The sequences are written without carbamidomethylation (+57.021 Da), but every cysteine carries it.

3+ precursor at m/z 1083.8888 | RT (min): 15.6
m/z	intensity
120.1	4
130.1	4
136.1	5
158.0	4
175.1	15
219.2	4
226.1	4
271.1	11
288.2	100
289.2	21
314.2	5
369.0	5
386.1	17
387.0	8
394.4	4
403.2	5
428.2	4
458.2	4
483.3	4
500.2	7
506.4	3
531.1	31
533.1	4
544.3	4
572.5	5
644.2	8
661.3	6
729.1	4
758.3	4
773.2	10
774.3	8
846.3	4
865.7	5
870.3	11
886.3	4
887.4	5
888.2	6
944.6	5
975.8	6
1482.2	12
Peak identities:
| m/z | ion |
|---|---|
| 175.1 | y1 |
| 288.2 | y2 |
| 403.2 | y3 |
| 394.4 | y6++ |
| 531.1 | y9++ |
| 865.7 | y15++ |
| 271.1 | b2 |
| 386.1 | b3 |
| 533.1 | b4 |
| 661.3 | b5 |
| 887.4 | b7 |
| 944.6 | b8 |
| 1482.2 | b26++ |
| 158.0 | y1-NH3 |
| 369.0 | b3-NH3 |
| 644.2 | b5-NH3 |
| 870.3 | b7-NH3 |
| 120.1 | F immonium |
Rank 1: RNDFQLIGIQDGYLSLLQDSGEVREDLR (confident, 99%)
Modified residues: none | Precursor mass error: +0.6 ppm | Bond coverage: 12 of 27 | Residues the ladder does not order: R1-N2, I9-Y13, L14-D19, S20-E22, V23-E25

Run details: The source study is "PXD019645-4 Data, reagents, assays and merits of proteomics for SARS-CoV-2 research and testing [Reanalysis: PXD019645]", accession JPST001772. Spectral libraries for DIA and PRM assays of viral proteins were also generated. Cell lysates digested, fractionated, analysed by LC-MS/MS on an Orbitrap Fusion Lumos. Digestion enzyme: trypsin. The instrument in this experiment was Orbitrap Fusion Lumos. Low-resolution MS/MS; allow 0.5 m/z on fragment masses.